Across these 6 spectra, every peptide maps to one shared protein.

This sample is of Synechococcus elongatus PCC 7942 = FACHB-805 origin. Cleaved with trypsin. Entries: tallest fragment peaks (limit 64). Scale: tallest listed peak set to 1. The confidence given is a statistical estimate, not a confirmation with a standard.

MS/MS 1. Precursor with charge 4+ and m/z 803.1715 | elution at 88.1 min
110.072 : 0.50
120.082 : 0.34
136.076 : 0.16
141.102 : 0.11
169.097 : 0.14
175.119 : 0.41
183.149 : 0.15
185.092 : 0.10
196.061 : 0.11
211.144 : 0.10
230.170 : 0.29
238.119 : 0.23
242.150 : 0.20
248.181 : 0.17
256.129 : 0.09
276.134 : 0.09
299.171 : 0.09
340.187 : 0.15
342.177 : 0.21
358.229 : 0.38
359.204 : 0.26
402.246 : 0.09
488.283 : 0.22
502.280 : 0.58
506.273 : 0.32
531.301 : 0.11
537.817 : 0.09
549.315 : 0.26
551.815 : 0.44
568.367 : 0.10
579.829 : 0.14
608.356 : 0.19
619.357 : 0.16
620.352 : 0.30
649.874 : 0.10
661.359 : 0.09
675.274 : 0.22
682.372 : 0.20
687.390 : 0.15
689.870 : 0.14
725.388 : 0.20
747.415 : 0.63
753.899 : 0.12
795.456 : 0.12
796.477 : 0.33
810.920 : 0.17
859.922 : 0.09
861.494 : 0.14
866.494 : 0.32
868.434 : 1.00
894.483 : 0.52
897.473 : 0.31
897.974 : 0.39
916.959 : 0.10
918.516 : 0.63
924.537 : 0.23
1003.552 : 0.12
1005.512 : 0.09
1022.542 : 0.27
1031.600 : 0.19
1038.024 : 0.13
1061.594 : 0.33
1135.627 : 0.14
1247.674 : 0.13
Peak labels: [(175.119, "y1"), (359.204, "y3"), (506.273, "y4"), (619.357, "y5"), (747.415, "y7"), (894.483, "y8"), (1022.542, "y9"), (1135.627, "y10"), (358.229, "b1"), (568.367, "b3"), (796.477, "b5"), (924.537, "b6"), (1061.594, "b7"), (531.301, "b7^2"), (579.829, "b8^2"), (661.359, "b9^2"), (689.870, "b10^2"), (725.388, "b11^2"), (753.899, "b12^2"), (810.920, "b13^2"), (868.434, "b14^2"), (916.959, "b15^2"), (1038.024, "b17^2"), (342.177, "y3-NH3"), (1005.512, "y9-NH3"), (859.922, "b14-NH3^2"), (183.149, "int. PL-CO"), (185.092, "int. PS"), (211.144, "int. PL"), (242.150, "int. IQ"), (276.134, "int. QF"), (340.187, "int. PLE"), (110.072, "imm. H"), (120.082, "imm. F"), (136.076, "imm. Y"), (230.170, "tag ion")]
Putative peptide: [+229.1629]-QPLLDQHPYGAGNDPLEIQFGAIFPSR
Probability: 0.99

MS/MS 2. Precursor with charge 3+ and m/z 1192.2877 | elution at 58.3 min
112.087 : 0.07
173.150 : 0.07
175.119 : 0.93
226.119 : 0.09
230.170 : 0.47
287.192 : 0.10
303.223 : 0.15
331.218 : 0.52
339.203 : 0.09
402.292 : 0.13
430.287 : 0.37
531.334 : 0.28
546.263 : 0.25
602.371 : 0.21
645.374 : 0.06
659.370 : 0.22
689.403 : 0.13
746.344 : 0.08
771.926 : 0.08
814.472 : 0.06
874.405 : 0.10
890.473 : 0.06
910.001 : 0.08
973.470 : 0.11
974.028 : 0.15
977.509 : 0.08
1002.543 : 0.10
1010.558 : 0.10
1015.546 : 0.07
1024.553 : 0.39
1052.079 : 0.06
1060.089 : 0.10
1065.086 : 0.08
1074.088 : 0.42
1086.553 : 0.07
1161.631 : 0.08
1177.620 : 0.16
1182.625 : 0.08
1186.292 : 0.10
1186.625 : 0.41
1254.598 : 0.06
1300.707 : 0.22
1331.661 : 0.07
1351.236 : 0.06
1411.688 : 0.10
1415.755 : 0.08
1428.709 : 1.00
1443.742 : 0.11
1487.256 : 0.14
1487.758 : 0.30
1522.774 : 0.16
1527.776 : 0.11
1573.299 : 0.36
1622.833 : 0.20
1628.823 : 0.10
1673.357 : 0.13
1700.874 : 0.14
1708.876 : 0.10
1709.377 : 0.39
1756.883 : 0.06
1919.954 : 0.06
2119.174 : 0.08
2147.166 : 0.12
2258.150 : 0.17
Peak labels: [(175.119, "y1"), (546.263, "y4"), (746.344, "y6"), (874.405, "y7"), (973.470, "y8"), (1086.553, "y9"), (1331.661, "y12"), (1428.709, "y13"), (1527.776, "y14"), (1628.823, "y15"), (1756.883, "y16"), (1919.954, "y17"), (2258.150, "y20"), (1443.742, "y27^2"), (1487.256, "y28^2"), (1522.774, "y29^2"), (1573.299, "y30^2"), (1622.833, "y31^2"), (331.218, "b1"), (430.287, "b2"), (531.334, "b3"), (602.371, "b4"), (689.403, "b5"), (890.473, "b8"), (977.509, "b9"), (1161.631, "b11"), (659.370, "b12^2"), (771.926, "b14^2"), (910.001, "b16^2"), (974.028, "b17^2"), (1024.553, "b18^2"), (2147.166, "b19"), (1074.088, "b19^2"), (1351.236, "b25^2"), (1700.874, "b31^2"), (1411.688, "y13-NH3"), (1300.707, "b12-NH3"), (1015.546, "b18-H2O^2"), (1065.086, "b19-H2O^2"), (303.223, "a1"), (402.292, "a2"), (2119.174, "a19"), (1186.292, "p-H2O^3"), (1186.625, "p-NH3^3"), (226.119, "int. PQ"), (339.203, "int. PQL"), (112.087, "imm. R-NH3"), (230.170, "tag ion"), (1487.758, "y28^2 13C")]
Putative peptide: [+229.1629]-TVTASGGSSLARPQLYQTVPGSTIVQAEQQDR
Probability: 0.99

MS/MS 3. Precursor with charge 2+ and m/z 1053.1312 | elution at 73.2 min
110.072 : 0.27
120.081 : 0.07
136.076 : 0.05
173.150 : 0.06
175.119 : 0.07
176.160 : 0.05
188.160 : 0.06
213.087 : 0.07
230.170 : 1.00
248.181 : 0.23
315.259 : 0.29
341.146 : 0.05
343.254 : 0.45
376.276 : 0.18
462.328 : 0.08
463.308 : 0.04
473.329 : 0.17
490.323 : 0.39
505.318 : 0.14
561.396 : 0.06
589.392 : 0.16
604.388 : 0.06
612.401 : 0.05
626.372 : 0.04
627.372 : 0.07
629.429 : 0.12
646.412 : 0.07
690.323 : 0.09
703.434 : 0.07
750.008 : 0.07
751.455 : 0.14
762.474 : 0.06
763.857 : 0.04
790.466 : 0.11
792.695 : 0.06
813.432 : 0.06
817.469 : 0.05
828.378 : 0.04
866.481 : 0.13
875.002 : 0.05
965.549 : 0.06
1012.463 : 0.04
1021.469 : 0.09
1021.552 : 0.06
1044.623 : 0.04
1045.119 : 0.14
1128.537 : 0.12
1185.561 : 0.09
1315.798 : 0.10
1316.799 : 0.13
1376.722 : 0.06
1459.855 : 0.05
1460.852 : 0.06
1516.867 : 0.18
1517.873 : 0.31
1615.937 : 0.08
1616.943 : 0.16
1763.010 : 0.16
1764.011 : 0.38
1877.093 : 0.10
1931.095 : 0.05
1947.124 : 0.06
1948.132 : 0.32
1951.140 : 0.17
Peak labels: [(376.276, "y1"), (473.329, "y2"), (629.429, "y3"), (1315.798, "y9"), (1459.855, "y11"), (1516.867, "y12"), (1615.937, "y13"), (1763.010, "y14"), (343.254, "b1"), (490.323, "b2"), (589.392, "b3"), (646.412, "b4"), (703.434, "b5"), (790.466, "b6"), (612.401, "y3-NH3"), (315.259, "a1"), (462.328, "a2"), (561.396, "a3"), (762.474, "a6"), (1044.623, "p-NH3^2"), (120.081, "imm. F"), (136.076, "imm. Y"), (230.170, "tag ion"), (1316.799, "y9 13C"), (1460.852, "y11 13C"), (1517.873, "y12 13C")]
Putative peptide: [+229.1629]-IFVGGSPLAYIERPK[+229.1629]
Probability: 0.99

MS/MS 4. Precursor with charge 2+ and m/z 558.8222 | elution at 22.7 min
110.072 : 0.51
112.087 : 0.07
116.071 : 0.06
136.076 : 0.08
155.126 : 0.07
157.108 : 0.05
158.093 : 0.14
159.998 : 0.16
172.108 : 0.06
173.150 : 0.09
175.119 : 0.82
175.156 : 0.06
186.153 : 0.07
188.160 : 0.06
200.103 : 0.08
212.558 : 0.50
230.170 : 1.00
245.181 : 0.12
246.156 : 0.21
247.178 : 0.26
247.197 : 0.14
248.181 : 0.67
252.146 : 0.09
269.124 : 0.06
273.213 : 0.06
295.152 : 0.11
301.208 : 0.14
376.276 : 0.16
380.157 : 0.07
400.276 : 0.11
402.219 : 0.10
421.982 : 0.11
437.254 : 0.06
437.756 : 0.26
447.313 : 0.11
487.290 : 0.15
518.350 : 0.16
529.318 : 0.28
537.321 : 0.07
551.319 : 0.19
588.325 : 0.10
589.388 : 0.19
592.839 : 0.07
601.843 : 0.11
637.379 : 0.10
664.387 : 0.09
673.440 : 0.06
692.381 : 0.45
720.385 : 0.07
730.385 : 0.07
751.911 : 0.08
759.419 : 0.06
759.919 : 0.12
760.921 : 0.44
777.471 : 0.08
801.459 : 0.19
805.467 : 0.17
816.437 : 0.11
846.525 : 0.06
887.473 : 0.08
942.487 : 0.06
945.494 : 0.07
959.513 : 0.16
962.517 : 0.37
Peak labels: [(175.119, "y1"), (588.325, "y4"), (816.437, "y6"), (301.208, "b1"), (400.276, "b2"), (529.318, "b3"), (692.381, "b4"), (805.467, "b5"), (157.108, "y1-H2O"), (158.093, "y1-NH3"), (295.152, "y2-NH3"), (273.213, "a1"), (664.387, "a4"), (777.471, "a5"), (110.072, "imm. H"), (112.087, "imm. R-NH3"), (136.076, "imm. Y"), (230.170, "tag ion")]
Putative peptide: [+229.1629]-AVEYIHR
Probability: 0.99

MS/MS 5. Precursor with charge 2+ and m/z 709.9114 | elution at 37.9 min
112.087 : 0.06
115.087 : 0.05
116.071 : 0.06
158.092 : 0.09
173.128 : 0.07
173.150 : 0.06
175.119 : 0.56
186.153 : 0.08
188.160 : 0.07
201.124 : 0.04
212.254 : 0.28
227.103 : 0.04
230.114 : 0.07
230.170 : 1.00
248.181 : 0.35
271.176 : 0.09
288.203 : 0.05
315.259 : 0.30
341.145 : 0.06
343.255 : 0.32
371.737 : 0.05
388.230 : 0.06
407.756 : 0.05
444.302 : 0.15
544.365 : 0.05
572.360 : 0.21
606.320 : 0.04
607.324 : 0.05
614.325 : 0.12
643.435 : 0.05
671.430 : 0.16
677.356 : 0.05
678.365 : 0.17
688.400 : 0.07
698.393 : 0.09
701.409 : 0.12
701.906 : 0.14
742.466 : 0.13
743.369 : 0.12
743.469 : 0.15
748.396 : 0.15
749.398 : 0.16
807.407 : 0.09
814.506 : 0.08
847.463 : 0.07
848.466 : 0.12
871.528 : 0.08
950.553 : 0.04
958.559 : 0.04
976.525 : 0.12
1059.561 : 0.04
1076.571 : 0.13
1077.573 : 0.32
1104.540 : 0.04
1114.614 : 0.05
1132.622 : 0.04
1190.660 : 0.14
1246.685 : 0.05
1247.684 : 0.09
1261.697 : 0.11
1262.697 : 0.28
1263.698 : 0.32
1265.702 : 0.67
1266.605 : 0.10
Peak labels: [(175.119, "y1"), (288.203, "y2"), (606.320, "y6"), (677.356, "y7"), (748.396, "y8"), (847.463, "y9"), (1076.571, "y11"), (343.255, "b1"), (444.302, "b2"), (572.360, "b3"), (671.430, "b4"), (742.466, "b5"), (158.092, "y1-NH3"), (271.176, "y2-NH3"), (315.259, "a1"), (544.365, "a3"), (643.435, "a4"), (112.087, "imm. R-NH3"), (230.170, "tag ion")]
Putative peptide: [+229.1629]-LTQVAAGSSSIR
Probability: 0.99

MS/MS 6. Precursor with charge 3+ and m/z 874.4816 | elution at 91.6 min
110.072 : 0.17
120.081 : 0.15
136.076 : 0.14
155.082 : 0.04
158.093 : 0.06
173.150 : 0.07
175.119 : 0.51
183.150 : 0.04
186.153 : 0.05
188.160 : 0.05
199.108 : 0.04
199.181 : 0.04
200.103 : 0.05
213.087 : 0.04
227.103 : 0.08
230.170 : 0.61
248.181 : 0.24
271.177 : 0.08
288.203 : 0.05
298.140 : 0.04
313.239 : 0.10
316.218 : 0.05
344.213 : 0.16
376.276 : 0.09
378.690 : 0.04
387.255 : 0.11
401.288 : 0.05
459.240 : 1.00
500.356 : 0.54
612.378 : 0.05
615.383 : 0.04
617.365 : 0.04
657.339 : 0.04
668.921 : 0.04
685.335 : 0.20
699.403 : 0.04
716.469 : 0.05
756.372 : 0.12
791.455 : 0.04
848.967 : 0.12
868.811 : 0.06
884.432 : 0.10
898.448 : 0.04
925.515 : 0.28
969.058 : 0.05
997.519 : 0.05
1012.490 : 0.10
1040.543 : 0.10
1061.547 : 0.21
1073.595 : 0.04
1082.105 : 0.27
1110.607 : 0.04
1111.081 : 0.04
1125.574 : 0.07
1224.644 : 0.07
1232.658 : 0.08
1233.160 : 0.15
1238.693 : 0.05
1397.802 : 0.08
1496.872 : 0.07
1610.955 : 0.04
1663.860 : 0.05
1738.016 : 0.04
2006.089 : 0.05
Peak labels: [(175.119, "y1"), (288.203, "y2"), (401.288, "y3"), (500.356, "y4"), (615.383, "y5"), (925.515, "y7"), (1040.543, "y8"), (1397.802, "y9"), (699.403, "y9^2"), (1496.872, "y10"), (1738.016, "y12"), (969.058, "y14^2"), (1082.105, "y16^2"), (344.213, "b1"), (459.240, "b2"), (685.335, "b4"), (756.372, "b5"), (884.432, "b6"), (1012.490, "b7"), (1125.574, "b8"), (1224.644, "b9"), (791.455, "b10^2"), (848.967, "b11^2"), (1061.547, "b14^2"), (1111.081, "b15^2"), (158.093, "y1-NH3"), (271.177, "y2-NH3"), (1073.595, "y16-NH3^2"), (316.218, "a1"), (657.339, "a4"), (868.811, "p-NH3^3"), (199.108, "int. PE-CO"), (200.103, "int. AQ"), (213.087, "int. DP"), (227.103, "int. PE"), (298.140, "int. PEA"), (120.081, "imm. F"), (136.076, "imm. Y"), (230.170, "tag ion")]
Putative peptide: [+229.1629]-NDPEAQQLVK[+229.1629]DYFDVLIR
Probability: 0.99

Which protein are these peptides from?
Phycobiliprotein ApcE (apcE, P28035, Synechococcus sp.).

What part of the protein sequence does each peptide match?
TVTASGGSSLARPQLYQTVPGSTIVQAEQQDR (2-33), IFVGGSPLAYIERPK (75-89), NDPEAQQLVKDYFDVLIR (218-235), QPLLDQHPYGAGNDPLEIQFGAIFPSR (445-471), LTQVAAGSSSIR (518-529), AVEYIHR (607-613).

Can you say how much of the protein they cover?
111 of the 705 residues, or 16%.